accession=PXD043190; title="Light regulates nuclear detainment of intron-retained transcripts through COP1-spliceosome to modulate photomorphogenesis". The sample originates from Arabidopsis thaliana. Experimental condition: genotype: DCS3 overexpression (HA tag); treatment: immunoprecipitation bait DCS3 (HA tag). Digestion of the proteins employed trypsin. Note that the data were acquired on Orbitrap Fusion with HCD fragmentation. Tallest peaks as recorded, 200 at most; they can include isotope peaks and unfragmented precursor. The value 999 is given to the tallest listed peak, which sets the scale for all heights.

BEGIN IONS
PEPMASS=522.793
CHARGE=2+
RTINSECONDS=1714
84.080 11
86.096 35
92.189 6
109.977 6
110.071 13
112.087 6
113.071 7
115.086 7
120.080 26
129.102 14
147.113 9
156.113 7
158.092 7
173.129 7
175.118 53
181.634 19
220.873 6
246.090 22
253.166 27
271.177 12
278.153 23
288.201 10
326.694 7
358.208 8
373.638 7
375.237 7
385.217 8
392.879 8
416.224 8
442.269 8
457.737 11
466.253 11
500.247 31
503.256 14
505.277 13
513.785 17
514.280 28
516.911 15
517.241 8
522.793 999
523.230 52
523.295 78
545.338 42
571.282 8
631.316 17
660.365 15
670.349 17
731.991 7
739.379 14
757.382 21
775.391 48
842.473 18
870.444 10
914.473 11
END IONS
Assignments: Imm-L/I 86.096, Imm-R-NH3 112.087, y1-NH3 158.092, y1 175.118, b2-NH3 253.166, y2-NH3 271.177, y2 288.201, y3-NH3 358.208, y3 375.237, b3 385.217, y8-NH3++ 457.737, y8++ 466.253, b4 500.247, prec-H2O++ 513.785, prec-NH3++ 514.280, prec++ 522.793, prec++ isotope 523.295, y5 545.338, b5 571.282, y6 660.365, b6 670.349, b7 757.382, y7 775.391, y8-NH3 914.473
Likeliest peptide: LRDDAVSLR
Conf.: 0.99
PTMs: none | Elemental formula: C43H77N15O15 | Calculated monoisotopic mass: 1043.5724 Da | Bonds covered: 8 of 8